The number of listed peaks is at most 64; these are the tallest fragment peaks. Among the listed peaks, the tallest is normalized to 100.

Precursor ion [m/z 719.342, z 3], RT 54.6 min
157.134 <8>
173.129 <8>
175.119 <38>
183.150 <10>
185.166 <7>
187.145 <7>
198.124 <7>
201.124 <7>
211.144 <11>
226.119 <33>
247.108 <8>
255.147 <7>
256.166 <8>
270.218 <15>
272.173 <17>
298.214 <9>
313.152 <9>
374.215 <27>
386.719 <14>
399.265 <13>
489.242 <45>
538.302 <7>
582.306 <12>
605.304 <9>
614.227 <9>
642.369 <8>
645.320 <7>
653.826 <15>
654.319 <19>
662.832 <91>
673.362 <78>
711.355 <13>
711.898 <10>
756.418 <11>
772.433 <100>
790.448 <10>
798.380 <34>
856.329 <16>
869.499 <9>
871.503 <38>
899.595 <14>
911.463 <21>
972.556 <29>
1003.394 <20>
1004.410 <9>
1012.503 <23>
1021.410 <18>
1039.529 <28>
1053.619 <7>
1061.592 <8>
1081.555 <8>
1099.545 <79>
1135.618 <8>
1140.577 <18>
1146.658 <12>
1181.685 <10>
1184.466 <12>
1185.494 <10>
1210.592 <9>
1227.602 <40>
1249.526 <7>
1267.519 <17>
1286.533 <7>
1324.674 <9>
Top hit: EAM(ox)EHPYFYTVVK(prop)DQAR
Assignment confidence: 90%
Could also be: nothing close
Calculated monoisotopic mass: 2155.0044 Da; Backbone bonds with an ion: 9 of 16; Observed mass: 2155.004 Da; Stretches of unproven order: E1-H5, P6-F8, Q15-A16
Fragment matches:
y1	175.119
y3	374.215
y4	489.242
y5	673.362
y6	772.433
y6^2	386.719
y7	871.503
y8	972.556
y9	1135.618
b5	614.227
b8	1021.410
b9	1184.466
b7-H2O	856.329
b8-H2O	1003.394
b10-H2O	1267.519

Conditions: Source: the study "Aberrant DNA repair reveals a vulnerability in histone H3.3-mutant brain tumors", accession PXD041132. Source species: Homo sapiens. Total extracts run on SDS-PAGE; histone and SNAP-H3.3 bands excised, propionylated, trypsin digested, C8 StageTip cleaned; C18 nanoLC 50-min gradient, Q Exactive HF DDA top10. The proteins were cleaved with trypsin. Precursors were fragmented using HCD; instrument: Q Exactive HF.